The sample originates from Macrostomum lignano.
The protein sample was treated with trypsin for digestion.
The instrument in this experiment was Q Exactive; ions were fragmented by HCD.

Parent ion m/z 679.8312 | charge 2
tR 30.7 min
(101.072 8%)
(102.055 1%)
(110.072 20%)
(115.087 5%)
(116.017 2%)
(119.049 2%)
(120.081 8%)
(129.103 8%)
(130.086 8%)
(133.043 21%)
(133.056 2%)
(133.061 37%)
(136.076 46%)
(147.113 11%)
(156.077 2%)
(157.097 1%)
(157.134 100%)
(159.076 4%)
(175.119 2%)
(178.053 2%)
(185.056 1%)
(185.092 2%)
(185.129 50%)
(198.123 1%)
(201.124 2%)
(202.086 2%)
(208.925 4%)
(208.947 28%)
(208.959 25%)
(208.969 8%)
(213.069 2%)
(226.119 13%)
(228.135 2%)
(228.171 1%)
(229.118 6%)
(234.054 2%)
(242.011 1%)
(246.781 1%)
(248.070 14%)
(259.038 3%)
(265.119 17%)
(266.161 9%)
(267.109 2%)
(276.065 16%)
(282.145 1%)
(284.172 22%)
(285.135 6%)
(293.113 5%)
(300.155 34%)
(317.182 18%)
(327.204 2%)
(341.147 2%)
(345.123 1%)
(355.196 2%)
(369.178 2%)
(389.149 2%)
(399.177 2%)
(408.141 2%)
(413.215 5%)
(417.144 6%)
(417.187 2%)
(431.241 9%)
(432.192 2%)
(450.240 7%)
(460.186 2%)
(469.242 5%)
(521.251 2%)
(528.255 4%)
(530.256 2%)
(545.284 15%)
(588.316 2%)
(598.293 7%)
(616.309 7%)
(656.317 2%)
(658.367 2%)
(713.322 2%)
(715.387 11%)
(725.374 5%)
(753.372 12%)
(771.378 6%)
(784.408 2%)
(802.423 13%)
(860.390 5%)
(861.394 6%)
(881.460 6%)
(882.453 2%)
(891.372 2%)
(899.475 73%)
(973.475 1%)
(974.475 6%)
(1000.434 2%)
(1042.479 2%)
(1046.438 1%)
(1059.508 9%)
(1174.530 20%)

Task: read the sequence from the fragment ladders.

Precursor (2+) at m/z 679.8312: neutral mass 1357.648 Da.

y ladder (C-terminus first), start = water + proton (19.018):
y1 147.113: +128.095 = K
y2 284.172: +137.059 = H
y3 431.241: +147.069 = F
y4 545.284: +114.043 = N
y5 658.367: +113.083 = L/I
y6 715.387: +57.020 = G
y7 802.423: +87.036 = S
y8 899.475: +97.052 = P
y9 1059.508: +160.033 = C(+57.02)
y10 1174.530: +115.022 = D
The last y ion falls 184.13 short of MH+, which corresponds to a mass that would fit A + L/I

Take a proton (1.007) as the start and read the b series from the N-terminus:
b2 185.129: +184.122 = a mass that would fit A + L/I
b3 300.155: +115.026 = D
b4 460.186: +160.031 = C(+57.02)

Putting the steps together: [184.122]DC[Carbamidomethyl]PSGLNFHK. This is not a full sequence. Any L could be I.

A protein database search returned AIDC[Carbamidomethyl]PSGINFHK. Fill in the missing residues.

184.122 = AI (calculated 184.121)
Its calculated mass is 1357.645 Da, and the precursor gives 1357.648.

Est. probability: 99%
Fragment annotation: 110.072 -> imm. H | 120.081 -> imm. F | 129.103 -> y1-18 | 130.086 -> y1-17 | 133.043 -> imm. C(cam) | 147.113 -> y1 | 157.097 -> int PS-28 | 157.134 -> a2 | 185.092 -> int PS | 185.129 -> b2 | 201.124 -> int ID-28 | 228.135 -> int IN | 229.118 -> int ID | 248.070 -> int DC[Carbamidomethyl]-28 | 266.161 -> y2-18 | 276.065 -> int DC[Carbamidomethyl] | 282.145 -> b3-18 | 284.172 -> y2 | 285.135 -> int FH | 300.155 -> b3 | 345.123 -> int C[Carbamidomethyl]PS | 355.196 -> int PSGI | 389.149 -> int IDC[Carbamidomethyl] | 399.177 -> int NFH | 431.241 -> y3 | 432.192 -> a4 | 450.240 -> y8^2 | 460.186 -> b4 | 469.242 -> int PSGIN | 521.251 -> y9-18^2 | 528.255 -> y4-17 | 530.256 -> y9^2 | 545.284 -> y4 | 616.309 -> int PSGINF | 658.367 -> y5 | 715.387 -> y6 | 784.408 -> y7-18 | 802.423 -> y7 | 881.460 -> y8-18 | 882.453 -> y8-17 | 899.475 -> y8 | 1042.479 -> y9-17 | 1059.508 -> y9 | 1174.530 -> y10